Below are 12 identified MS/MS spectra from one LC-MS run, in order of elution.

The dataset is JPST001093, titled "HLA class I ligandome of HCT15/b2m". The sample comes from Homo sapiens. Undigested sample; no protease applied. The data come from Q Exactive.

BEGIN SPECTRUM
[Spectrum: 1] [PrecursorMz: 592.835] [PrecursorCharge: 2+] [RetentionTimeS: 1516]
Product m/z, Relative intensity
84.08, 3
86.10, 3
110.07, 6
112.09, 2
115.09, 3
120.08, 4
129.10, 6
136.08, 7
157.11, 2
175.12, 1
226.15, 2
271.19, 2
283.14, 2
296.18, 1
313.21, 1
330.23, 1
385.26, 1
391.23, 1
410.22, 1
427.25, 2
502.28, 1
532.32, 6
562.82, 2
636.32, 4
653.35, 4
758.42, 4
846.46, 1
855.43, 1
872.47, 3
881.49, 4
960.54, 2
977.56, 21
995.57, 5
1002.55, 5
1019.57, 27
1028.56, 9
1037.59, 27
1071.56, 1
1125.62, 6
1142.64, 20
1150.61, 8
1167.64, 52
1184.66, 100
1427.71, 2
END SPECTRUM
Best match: RRNPEPLRF - confident
Calculated monoisotopic mass: 1183.6574 Da
Ions assigned: 532.32 y4, 758.42 y6, 872.47 y7, 1028.56 y8, 313.21 b2, 427.25 b3, 653.35 b5, 1019.57 b8, 855.43 y7-NH3, 296.18 b2-NH3, 410.22 b3-NH3, 636.32 b5-NH3, 846.46 b7-NH3, 1002.55 b8-NH3, 1184.66 parent, 86.10 L/I immonium, 112.09 R-NH3 immonium, 120.08 F immonium

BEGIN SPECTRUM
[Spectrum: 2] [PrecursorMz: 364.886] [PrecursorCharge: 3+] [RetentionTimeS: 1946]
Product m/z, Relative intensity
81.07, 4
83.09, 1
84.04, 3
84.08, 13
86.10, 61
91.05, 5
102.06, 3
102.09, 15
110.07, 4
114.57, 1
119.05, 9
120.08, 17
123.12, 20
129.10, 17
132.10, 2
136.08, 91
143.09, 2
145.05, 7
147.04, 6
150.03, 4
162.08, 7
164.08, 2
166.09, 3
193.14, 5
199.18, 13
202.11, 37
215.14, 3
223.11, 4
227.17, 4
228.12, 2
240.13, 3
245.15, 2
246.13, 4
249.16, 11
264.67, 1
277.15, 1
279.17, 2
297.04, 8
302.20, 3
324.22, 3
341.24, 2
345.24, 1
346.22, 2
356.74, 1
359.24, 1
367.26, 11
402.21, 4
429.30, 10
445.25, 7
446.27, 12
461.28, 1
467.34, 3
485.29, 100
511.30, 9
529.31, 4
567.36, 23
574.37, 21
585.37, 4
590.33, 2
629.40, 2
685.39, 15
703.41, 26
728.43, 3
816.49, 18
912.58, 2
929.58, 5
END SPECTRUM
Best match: YLLEKSRAI - confident
Calculated monoisotopic mass: 1091.6339 Da
Ions assigned: 132.10 y1, 359.24 y3, 446.27 y4, 574.37 y5, 703.41 y6, 816.49 y7, 929.58 y8, 277.15 b2, 279.17 y5-NH3++, 685.39 y6-H2O, 249.16 a2, 84.04 E-H2O immonium, 84.08 K-NH3 immonium, 86.10 L/I immonium, 102.06 E immonium, 136.08 Y immonium

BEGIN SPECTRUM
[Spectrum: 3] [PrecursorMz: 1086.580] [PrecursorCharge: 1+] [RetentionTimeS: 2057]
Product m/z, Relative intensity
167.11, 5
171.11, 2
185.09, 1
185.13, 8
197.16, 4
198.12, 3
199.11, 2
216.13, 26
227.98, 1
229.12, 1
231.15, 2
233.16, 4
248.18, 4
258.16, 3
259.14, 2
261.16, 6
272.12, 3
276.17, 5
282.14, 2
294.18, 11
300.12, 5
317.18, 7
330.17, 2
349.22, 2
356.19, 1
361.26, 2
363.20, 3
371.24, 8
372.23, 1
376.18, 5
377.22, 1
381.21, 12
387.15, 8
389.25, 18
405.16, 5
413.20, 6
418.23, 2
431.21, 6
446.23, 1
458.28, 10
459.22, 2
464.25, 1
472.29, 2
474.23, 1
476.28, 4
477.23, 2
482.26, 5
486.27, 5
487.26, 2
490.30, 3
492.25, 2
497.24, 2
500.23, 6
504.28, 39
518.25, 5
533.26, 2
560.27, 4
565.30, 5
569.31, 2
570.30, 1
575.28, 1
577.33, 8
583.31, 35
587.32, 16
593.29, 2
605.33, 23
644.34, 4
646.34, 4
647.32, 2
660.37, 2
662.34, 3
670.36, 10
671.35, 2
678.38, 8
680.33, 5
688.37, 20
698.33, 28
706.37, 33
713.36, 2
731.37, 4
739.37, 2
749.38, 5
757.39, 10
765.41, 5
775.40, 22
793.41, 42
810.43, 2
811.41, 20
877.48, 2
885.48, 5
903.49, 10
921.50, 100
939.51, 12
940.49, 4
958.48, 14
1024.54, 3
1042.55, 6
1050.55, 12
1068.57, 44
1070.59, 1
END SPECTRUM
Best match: KFIDTTSKF - confident
Calculated monoisotopic mass: 1085.5757 Da
Ions assigned: 294.18 y2, 381.21 y3, 482.26 y4, 583.31 y5, 698.33 y6, 811.41 y7, 958.48 y8, 276.17 b2, 389.25 b3, 504.28 b4, 605.33 b5, 706.37 b6, 793.41 b7, 921.50 b8, 363.20 y3-H2O, 464.25 y4-H2O, 565.30 y5-H2O, 680.33 y6-H2O, 486.27 b4-H2O, 587.32 b5-H2O, 688.37 b6-H2O, 775.40 b7-H2O, 903.49 b8-H2O, 248.18 a2, 361.26 a3, 476.28 a4, 577.33 a5, 678.38 a6, 765.41 a7, 1068.57 parent-H2O, 198.12 SK-H2O internal, 216.13 SK internal, 229.12 ID internal, 233.16 FI-CO internal, 261.16 FI internal, 317.18 TSK internal, 330.17 IDT internal, 376.18 FID internal, 405.16 DTTS internal, 418.23 TTSK internal, 431.21 IDTT internal, 477.23 FIDT internal

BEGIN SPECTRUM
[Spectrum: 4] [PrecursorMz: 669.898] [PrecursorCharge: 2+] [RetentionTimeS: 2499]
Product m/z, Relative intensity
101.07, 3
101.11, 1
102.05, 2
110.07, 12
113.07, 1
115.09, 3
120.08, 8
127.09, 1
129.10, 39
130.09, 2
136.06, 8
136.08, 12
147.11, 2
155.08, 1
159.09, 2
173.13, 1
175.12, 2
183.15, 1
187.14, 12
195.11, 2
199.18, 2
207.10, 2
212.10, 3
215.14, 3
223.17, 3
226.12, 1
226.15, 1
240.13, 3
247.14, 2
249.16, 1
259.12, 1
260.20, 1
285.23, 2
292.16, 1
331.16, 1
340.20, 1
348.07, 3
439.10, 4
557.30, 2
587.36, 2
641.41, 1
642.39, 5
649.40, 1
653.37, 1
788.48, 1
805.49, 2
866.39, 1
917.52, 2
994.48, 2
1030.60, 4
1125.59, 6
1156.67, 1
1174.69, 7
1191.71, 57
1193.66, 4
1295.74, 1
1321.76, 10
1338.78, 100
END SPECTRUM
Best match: KYIERIITRF - fairly confident
Calculated monoisotopic mass: 1337.7820 Da
Ions assigned: 649.40 y5, 805.49 y6, 292.16 b2, 587.36 b9++, 788.48 y6-NH3, 917.52 y7-NH3, 1030.60 y8-NH3, 1193.66 y9-NH3, 1156.67 b9-NH3, 101.11 a1, 1338.78 parent, 102.05 E immonium, 120.08 F immonium, 136.08 Y immonium

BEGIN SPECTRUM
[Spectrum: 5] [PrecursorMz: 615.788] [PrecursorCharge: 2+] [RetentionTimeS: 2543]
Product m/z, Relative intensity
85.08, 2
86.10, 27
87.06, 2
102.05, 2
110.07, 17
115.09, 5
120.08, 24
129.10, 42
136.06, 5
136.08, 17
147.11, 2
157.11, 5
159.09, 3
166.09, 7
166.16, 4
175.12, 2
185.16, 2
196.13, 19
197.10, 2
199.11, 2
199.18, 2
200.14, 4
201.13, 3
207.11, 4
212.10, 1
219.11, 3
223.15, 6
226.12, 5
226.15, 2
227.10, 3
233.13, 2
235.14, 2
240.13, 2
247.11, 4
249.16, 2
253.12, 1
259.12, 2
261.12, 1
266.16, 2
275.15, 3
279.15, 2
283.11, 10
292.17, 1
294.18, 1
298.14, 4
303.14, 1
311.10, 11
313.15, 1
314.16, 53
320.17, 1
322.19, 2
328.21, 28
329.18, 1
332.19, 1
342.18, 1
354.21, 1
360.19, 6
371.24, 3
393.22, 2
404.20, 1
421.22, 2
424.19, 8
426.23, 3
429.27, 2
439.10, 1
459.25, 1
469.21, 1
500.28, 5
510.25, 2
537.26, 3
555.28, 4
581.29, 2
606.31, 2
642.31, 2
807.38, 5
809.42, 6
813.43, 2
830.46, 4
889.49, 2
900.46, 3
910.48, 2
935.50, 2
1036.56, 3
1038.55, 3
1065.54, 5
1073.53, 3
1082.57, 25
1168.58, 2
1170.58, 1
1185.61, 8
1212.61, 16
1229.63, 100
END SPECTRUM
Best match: M[Oxidation]YLPEAKESF - confident
Calculated monoisotopic mass: 1229.5638 Da
Ions assigned: 166.09 y1, 253.12 y2, 510.25 y4, 581.29 y5, 807.38 y7, 404.20 y7++, 311.10 b2, 424.19 b3, 247.11 b2-CH4SO, 360.19 b3-CH4SO, 283.11 a2, 86.10 L/I immonium, 102.05 E immonium, 120.08 F immonium, 136.08 Y immonium

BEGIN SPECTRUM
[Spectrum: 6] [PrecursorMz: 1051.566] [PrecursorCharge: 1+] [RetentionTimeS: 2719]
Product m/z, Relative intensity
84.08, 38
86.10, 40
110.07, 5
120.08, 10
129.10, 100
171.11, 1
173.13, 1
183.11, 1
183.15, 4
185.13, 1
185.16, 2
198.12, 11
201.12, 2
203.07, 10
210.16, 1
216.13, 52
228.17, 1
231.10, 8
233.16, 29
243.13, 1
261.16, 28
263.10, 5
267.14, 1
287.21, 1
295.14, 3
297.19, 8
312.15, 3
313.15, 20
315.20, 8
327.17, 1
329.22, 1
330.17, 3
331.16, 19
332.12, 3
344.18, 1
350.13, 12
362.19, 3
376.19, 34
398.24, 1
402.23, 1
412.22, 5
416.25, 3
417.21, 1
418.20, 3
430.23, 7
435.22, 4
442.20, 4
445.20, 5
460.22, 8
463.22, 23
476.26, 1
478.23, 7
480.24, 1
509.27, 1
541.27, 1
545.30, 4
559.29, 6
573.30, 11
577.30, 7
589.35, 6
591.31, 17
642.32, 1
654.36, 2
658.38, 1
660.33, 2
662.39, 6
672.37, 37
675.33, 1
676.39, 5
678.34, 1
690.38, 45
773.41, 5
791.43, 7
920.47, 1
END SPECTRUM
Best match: IFDSKVTEI - confident
Calculated monoisotopic mass: 1050.5597 Da
Ions assigned: 362.19 y3, 589.35 y5, 676.39 y6, 261.16 b2, 376.19 b3, 463.22 b4, 591.31 b5, 690.38 b6, 791.43 b7, 920.47 b8, 243.13 y2-H2O, 344.18 y3-H2O, 658.38 y6-H2O, 445.20 b4-H2O, 573.30 b5-H2O, 672.37 b6-H2O, 773.41 b7-H2O, 233.16 a2, 435.22 a4, 662.39 a6, 173.13 VT-CO internal, 183.11 VT-H2O internal, 198.12 SK-H2O internal, 201.12 VT internal, 203.07 DS internal, 216.13 SK internal, 228.17 KV internal, 231.10 TE internal, 263.10 FD internal, 297.19 SKV-H2O internal, 312.15 VTE-H2O internal, 313.15 DSK-H2O internal, 315.20 SKV internal, 329.22 KVT internal, 330.17 VTE internal, 331.16 DSK internal, 332.12 FDS-H2O internal, 350.13 FDS internal, 416.25 SKVT internal, 430.23 DSKV internal, 478.23 FDSK internal, 84.08 K-NH3 immonium, 86.10 L/I immonium, 120.08 F immonium

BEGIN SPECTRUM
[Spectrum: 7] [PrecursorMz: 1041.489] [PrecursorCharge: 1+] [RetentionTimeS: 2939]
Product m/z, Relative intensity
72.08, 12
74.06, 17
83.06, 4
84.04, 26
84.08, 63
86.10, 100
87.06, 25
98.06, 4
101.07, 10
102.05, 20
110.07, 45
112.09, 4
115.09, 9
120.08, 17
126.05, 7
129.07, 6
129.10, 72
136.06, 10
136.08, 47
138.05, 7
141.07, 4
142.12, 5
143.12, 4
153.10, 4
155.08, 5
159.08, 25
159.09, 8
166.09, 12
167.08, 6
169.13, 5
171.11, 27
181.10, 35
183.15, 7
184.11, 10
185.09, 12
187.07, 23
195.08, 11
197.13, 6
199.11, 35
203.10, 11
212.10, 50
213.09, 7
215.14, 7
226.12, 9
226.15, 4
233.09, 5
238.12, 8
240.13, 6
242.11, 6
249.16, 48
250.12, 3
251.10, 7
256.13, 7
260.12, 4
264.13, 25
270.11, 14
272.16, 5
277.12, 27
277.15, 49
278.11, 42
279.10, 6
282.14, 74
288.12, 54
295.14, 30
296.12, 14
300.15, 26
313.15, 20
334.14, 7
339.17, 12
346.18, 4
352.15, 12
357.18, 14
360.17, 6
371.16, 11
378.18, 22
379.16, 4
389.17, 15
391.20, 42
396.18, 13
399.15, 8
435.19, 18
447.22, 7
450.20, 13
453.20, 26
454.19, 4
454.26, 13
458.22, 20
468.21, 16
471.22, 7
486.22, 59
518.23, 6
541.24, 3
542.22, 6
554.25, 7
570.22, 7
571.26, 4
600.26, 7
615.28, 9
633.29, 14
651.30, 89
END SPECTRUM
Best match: IYNPTTGEF - confident
Calculated monoisotopic mass: 1040.4815 Da
Ions assigned: 166.09 y1, 352.15 y3, 453.20 y4, 554.25 y5, 651.30 y6, 277.15 b2, 391.20 b3, 277.12 y2-H2O, 334.14 y3-H2O, 435.19 y4-H2O, 633.29 y6-H2O, 471.22 b4-NH3, 249.16 a2, 242.11 TTG-H2O internal, 260.12 TTG internal, 270.11 TGE-H2O internal, 282.14 PTT-H2O internal, 288.12 TGE internal, 295.14 NPT-H2O internal, 300.15 PTT internal, 313.15 NPT internal, 357.18 PTTG internal, 389.17 TTGE internal, 486.22 PTTGE internal, 74.06 T immonium, 84.04 E-H2O immonium, 86.10 L/I immonium, 87.06 N immonium, 102.05 E immonium, 120.08 F immonium, 136.08 Y immonium

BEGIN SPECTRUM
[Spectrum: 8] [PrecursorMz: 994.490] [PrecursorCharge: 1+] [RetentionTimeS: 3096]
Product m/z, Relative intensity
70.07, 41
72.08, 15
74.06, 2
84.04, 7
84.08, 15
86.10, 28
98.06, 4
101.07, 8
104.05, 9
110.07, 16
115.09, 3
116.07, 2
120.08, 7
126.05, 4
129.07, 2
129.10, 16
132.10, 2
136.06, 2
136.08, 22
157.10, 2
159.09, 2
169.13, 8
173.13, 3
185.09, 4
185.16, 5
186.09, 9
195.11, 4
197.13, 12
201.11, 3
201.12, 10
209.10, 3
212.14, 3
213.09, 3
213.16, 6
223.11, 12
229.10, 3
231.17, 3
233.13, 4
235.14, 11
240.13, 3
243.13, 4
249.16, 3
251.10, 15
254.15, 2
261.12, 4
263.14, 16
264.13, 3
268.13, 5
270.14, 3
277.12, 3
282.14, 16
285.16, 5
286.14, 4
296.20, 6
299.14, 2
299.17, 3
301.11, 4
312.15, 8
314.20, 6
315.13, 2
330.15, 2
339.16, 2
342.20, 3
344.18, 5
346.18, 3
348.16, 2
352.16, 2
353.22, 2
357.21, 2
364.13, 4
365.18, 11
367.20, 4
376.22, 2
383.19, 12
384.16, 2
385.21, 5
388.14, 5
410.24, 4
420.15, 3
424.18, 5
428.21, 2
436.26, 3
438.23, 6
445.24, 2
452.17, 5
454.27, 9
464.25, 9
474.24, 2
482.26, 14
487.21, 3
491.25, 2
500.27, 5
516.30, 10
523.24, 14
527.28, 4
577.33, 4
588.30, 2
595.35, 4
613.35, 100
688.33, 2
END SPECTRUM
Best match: SYMPPSTVL - confident
Calculated monoisotopic mass: 993.4841 Da
Ions assigned: 132.10 y1, 231.17 y2, 516.30 y5, 613.35 y6, 251.10 b2, 213.16 y2-H2O, 314.20 y3-H2O, 223.11 a2, 264.13 PPS-H2O internal, 268.13 PST-H2O internal, 282.14 PPS internal, 286.14 PST internal, 383.19 PPST internal, 385.21 PSTV internal, 482.26 PPSTV internal, 70.07 P immonium, 72.08 V immonium, 74.06 T immonium, 86.10 L/I immonium, 104.05 M immonium, 136.08 Y immonium

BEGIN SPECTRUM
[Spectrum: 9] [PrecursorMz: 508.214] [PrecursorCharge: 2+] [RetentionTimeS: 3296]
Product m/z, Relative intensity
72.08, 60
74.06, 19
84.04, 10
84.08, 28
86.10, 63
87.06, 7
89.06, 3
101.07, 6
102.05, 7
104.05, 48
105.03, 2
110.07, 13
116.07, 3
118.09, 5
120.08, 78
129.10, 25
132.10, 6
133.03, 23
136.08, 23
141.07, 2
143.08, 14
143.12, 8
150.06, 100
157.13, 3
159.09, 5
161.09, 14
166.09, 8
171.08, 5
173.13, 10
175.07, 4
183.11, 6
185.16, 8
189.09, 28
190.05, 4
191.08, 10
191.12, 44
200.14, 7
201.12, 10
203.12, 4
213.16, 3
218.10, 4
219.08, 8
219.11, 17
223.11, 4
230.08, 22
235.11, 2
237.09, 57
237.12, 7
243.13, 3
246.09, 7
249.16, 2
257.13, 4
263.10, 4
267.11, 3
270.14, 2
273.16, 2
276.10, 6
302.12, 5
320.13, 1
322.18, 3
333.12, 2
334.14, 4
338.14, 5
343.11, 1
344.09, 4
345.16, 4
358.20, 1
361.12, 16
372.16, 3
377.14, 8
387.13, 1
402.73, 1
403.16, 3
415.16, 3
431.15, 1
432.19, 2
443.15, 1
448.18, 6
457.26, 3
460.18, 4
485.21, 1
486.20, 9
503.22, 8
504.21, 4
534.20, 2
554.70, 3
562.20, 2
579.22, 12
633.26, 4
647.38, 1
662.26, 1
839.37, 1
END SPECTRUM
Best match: AFDNMVTSM - confident
Calculated monoisotopic mass: 1014.4151 Da
Ions assigned: 150.06 y1, 237.09 y2, 338.14 y3, 219.11 b2, 334.14 b3, 448.18 b4, 579.22 b5, 219.08 y2-H2O, 320.13 y3-H2O, 431.15 b4-NH3, 562.20 b5-NH3, 191.12 a2, 161.09 TS-CO internal, 171.08 TS-H2O internal, 173.13 VT-CO internal, 183.11 VT-H2O internal, 189.09 TS internal, 201.12 VT internal, 218.10 NM-CO internal, 230.08 DN internal, 235.11 FD-CO internal, 246.09 NM internal, 263.10 FD internal, 345.16 NMV internal, 361.12 DNM internal, 377.14 FDN internal, 460.18 DNMV internal, 72.08 V immonium, 74.06 T immonium, 87.06 N immonium, 104.05 M immonium, 120.08 F immonium

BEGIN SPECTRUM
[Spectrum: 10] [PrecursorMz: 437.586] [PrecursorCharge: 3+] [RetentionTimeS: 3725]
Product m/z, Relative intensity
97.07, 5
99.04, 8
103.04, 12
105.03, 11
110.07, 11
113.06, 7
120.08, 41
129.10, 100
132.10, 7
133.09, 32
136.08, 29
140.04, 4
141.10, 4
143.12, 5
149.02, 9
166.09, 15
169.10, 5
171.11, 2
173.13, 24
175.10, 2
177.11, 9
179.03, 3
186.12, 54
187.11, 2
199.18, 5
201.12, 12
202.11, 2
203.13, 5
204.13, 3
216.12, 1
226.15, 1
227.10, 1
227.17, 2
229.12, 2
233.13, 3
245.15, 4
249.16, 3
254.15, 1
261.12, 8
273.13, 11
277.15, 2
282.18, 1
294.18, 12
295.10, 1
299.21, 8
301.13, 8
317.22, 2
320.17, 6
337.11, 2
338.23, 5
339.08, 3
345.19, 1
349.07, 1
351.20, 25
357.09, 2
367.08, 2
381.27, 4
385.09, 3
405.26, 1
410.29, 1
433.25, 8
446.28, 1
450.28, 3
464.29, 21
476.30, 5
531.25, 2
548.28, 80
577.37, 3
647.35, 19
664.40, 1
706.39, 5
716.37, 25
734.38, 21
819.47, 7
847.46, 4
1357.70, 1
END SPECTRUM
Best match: RYLDVSILGKF - confident
Calculated monoisotopic mass: 1309.7394 Da
Ions assigned: 166.09 y1, 294.18 y2, 351.20 y3, 464.29 y4, 577.37 y5, 664.40 y6, 320.17 b2, 433.25 b3, 548.28 b4, 647.35 b5, 734.38 b6, 847.46 b7, 277.15 y2-NH3, 446.28 y4-H2O, 531.25 b4-NH3, 716.37 b6-H2O, 405.26 a3, 706.39 a6, 819.47 a7, 143.12 LG-CO internal, 169.10 VS-H2O internal, 171.11 LG internal, 173.13 SI-CO internal, 186.12 GK internal, 187.11 VS internal, 199.18 IL-CO internal, 201.12 SI internal, 227.17 IL internal, 229.12 LD internal, 299.21 LGK internal, 120.08 F immonium, 136.08 Y immonium

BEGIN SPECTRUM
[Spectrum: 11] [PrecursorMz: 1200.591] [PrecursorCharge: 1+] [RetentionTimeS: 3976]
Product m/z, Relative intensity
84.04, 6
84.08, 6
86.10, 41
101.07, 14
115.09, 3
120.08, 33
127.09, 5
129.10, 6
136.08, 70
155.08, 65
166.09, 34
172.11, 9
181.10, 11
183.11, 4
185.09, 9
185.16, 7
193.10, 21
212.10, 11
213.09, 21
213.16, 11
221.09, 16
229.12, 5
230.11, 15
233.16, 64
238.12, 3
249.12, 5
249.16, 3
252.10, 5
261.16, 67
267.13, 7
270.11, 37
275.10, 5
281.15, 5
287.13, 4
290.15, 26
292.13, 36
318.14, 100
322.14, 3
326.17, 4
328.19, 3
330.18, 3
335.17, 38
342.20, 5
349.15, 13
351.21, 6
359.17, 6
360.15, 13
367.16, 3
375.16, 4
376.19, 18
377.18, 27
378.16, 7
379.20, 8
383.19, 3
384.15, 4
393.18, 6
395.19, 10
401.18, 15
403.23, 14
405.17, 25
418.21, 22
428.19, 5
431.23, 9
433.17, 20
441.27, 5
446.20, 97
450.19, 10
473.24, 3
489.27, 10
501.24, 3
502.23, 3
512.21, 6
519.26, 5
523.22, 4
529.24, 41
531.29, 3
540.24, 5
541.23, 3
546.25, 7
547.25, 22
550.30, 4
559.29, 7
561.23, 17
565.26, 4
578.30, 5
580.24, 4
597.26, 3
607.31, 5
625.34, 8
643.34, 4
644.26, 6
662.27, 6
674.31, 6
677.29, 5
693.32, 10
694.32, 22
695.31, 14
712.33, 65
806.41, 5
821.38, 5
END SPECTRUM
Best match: IFIDPGYQTF - confident
Calculated monoisotopic mass: 1199.5863 Da
Ions assigned: 166.09 y1, 267.13 y2, 395.19 y3, 712.33 y6, 261.16 b2, 489.27 b4, 643.34 b6, 806.41 b7, 249.12 y2-H2O, 377.18 y3-H2O, 540.24 y4-H2O, 597.26 y5-H2O, 694.32 y6-H2O, 695.31 y6-NH3, 625.34 b6-H2O, 233.16 a2, 270.11 DPG internal, 318.14 PGY internal, 326.17 IDP internal, 349.15 GYQ internal, 375.16 YQT-H2O internal, 376.19 FID internal, 383.19 IDPG internal, 393.18 YQT internal, 433.17 DPGY internal, 446.20 PGYQ internal, 450.19 GYQT internal, 473.24 FIDP internal, 547.25 PGYQT internal, 84.04 Q-NH3 immonium, 86.10 L/I immonium, 101.07 Q immonium, 120.08 F immonium, 136.08 Y immonium

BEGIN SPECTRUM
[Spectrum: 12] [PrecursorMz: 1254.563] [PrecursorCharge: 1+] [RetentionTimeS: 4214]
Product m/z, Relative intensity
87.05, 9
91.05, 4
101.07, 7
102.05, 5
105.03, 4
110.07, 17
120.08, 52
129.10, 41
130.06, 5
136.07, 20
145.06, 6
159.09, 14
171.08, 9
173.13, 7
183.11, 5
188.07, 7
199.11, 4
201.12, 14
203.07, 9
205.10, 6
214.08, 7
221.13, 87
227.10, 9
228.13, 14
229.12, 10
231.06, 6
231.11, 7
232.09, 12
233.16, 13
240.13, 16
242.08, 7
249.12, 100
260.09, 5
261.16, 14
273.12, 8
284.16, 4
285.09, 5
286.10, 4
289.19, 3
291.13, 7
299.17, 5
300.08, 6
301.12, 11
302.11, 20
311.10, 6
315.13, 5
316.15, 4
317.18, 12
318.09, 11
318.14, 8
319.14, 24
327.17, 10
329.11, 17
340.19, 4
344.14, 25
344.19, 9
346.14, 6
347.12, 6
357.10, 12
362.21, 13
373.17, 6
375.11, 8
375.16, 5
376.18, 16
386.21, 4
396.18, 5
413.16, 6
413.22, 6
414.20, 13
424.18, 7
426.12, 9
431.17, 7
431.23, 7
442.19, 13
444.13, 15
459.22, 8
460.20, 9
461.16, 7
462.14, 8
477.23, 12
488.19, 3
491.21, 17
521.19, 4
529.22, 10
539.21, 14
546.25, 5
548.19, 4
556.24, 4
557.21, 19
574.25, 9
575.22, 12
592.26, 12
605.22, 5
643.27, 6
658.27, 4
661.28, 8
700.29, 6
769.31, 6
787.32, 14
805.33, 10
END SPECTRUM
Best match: TFLDDSGSLNW - confident
Calculated monoisotopic mass: 1253.5564 Da
Ions assigned: 205.10 y1, 319.14 y2, 249.12 b2, 362.21 b3, 477.23 b4, 592.26 b5, 574.25 b5-H2O, 661.28 b6-H2O, 805.33 b8-H2O, 221.13 a2, 214.08 SGS-H2O internal, 232.09 SGS internal, 242.08 DSG-H2O internal, 260.09 DSG internal, 300.08 DDS-H2O internal, 318.09 DDS internal, 344.14 LDD internal, 347.12 DSGS internal, 375.11 DDSG internal, 376.18 FLD internal, 431.17 LDDS internal, 491.21 FLDD internal, 87.05 N immonium, 120.08 F immonium, 159.09 W immonium